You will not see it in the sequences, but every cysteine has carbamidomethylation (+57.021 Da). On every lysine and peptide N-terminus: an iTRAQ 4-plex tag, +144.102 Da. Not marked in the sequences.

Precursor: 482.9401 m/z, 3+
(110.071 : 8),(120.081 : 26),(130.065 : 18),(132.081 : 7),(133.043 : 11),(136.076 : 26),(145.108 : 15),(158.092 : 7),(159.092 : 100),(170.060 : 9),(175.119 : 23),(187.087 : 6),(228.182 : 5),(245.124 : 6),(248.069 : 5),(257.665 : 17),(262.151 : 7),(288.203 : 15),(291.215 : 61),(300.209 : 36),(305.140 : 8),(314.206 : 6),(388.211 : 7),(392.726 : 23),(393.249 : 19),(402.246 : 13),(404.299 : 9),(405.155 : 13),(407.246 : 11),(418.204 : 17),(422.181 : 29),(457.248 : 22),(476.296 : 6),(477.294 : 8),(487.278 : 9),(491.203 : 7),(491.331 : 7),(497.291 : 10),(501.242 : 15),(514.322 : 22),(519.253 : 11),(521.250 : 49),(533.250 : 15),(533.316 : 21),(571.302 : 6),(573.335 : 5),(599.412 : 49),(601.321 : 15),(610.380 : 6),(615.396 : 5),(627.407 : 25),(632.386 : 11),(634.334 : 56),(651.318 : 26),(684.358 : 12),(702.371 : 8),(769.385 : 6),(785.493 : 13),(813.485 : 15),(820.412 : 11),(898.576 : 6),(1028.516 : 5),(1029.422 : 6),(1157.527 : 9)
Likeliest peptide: RVNLWLVCSR
Match probability: 0.99
Molecular formula: C61[13C]3H107N20[15N]O15S; Mass error: -4.3 ppm; Share of listed intensity explained: 47%; Bonds covered: 7 of 9; Protein match: Unconventional myosin-VI (Myo6, Q64331); Protein positions: 783-792
Ion assignments:
(110.071 : 8) [?],(120.081 : 26) [?],(130.065 : 18) [?],(132.081 : 7) [?],(133.043 : 11) [immonium C(cam)],(136.076 : 26) [?],(145.108 : 15) [whole tag],(158.092 : 7) [y1-NH3],(159.092 : 100) [immonium W],(170.060 : 9) [?],(175.119 : 23) [y1],(187.087 : 6) [?],(228.182 : 5) [?],(245.124 : 6) [y2-NH3],(248.069 : 5) [?],(257.665 : 17) [b3²⁺],(262.151 : 7) [y2],(288.203 : 15) [?],(291.215 : 61) [?],(300.209 : 36) [?],(305.140 : 8) [?],(314.206 : 6) [b4²⁺],(388.211 : 7) [?],(392.726 : 23) [?],(393.249 : 19) [?],(402.246 : 13) [?],(404.299 : 9) [?],(405.155 : 13) [y3-NH3],(407.246 : 11) [b5²⁺],(418.204 : 17) [?],(422.181 : 29) [y3],(457.248 : 22) [?],(476.296 : 6) [?],(477.294 : 8) [?],(487.278 : 9) [?],(491.203 : 7) [?],(491.331 : 7) [?],(497.291 : 10) [b3-NH3],(501.242 : 15) [?],(514.322 : 22) [b3],(519.253 : 11) [?],(521.250 : 49) [y4],(533.250 : 15) [?],(533.316 : 21) [?],(571.302 : 6) [?],(573.335 : 5) [?],(599.412 : 49) [a4],(601.321 : 15) [?],(610.380 : 6) [b4-NH3],(615.396 : 5) [?],(627.407 : 25) [b4],(632.386 : 11) [?],(634.334 : 56) [y5],(651.318 : 26) [?],(684.358 : 12) [?],(702.371 : 8) [?],(769.385 : 6) [?],(785.493 : 13) [a5],(813.485 : 15) [b5],(820.412 : 11) [y6],(898.576 : 6) [?],(1028.516 : 5) [?],(1029.422 : 6) [?],(1157.527 : 9) [?]

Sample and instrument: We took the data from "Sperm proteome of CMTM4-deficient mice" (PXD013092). The sample derives from Mus musculus. The proteins underwent trypsin digestion. Spectra were acquired on Q Exactive.